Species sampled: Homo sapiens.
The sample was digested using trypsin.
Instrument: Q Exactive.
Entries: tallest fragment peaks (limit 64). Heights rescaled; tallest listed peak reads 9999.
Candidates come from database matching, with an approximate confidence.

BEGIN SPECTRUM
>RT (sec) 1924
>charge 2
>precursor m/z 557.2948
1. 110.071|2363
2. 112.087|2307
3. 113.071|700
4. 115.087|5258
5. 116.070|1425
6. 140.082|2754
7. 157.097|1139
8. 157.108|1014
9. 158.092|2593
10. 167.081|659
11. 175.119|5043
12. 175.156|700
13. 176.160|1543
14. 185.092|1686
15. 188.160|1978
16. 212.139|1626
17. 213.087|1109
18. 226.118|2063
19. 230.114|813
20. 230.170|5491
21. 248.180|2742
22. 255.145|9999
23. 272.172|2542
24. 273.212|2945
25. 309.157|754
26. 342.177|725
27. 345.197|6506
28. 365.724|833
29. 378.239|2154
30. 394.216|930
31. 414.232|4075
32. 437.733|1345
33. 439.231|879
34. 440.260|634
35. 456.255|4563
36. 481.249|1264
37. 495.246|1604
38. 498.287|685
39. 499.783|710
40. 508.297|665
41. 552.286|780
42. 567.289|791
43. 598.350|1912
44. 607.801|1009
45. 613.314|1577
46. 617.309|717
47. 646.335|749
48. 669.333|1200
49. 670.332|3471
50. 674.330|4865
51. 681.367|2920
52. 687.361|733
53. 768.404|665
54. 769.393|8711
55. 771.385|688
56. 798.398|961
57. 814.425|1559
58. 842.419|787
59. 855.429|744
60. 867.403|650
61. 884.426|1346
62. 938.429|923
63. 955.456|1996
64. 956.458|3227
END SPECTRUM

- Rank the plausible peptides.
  {"[+229.1629]-N[+0.9840]SQGGPAPR": "high"}

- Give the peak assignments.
  m/z 112.087: imm(R-NH3)
m/z 157.108: y(1)-H2O
m/z 158.092: y(1)-NH3
m/z 175.119: y(1)
m/z 226.118: internal GPA
m/z 230.170: whole tag
m/z 255.145: y(2)-NH3
m/z 272.172: y(2)
m/z 345.197: b(1)
m/z 440.260: y(4)
m/z 617.309: b(4)
m/z 646.335: a(5)
m/z 674.330: b(5)
m/z 769.393: y(8)
m/z 771.385: b(6)
m/z 814.425: a(7)
m/z 842.419: b(7)

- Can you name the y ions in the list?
  y1, y2, y4 and y8.

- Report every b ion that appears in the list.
  b1, b4, b5, b6 and b7.